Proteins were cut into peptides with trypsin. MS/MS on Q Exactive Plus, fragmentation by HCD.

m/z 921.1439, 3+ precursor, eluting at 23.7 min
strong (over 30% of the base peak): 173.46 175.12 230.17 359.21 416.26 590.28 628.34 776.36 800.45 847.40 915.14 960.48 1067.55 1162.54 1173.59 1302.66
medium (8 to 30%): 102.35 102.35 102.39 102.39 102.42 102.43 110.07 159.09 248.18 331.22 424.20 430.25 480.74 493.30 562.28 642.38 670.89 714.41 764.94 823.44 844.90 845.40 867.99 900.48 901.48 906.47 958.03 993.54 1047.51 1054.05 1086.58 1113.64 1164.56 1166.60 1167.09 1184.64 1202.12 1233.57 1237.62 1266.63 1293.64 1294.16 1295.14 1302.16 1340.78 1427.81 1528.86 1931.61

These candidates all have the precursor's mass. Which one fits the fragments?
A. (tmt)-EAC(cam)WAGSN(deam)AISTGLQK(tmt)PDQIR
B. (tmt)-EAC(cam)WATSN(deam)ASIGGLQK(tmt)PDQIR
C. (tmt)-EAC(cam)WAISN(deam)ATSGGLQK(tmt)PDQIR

Candidate C. The b and y ions that match come to 20 for A, 22 for B and 31 for C.

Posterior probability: 0.99
Assignments: 159.09 -> imm(W), 175.12 -> y1, 230.17 -> whole tag, 331.22 -> a1, 359.21 -> b1, 416.26 -> y3, 430.25 -> b2, 493.30 -> y6(2+), 562.28 -> a3, 590.28 -> b3, 628.34 -> y5, 642.38 -> y9(2+), 670.89 -> y10(2+), 714.41 -> y11(2+), 764.94 -> y12(2+), 776.36 -> b4, 800.45 -> y13(2+), 847.40 -> b5, 901.48 -> y15(2+), 915.14 -> precursor-H2O(3+), 958.03 -> y16(2+), 960.48 -> b6, 993.54 -> y17(2+), 1047.51 -> b7, 1067.55 -> b16(2+), 1086.58 -> y18(2+), 1162.54 -> b8, 1166.60 -> y19(2+), 1167.09 -> y19(2+) iso1, 1173.59 -> b18(2+), 1202.12 -> y20(2+), 1233.57 -> b9, 1237.62 -> b19(2+), 1294.16 -> b20(2+), 1340.78 -> y10, 1427.81 -> y11, 1528.86 -> y12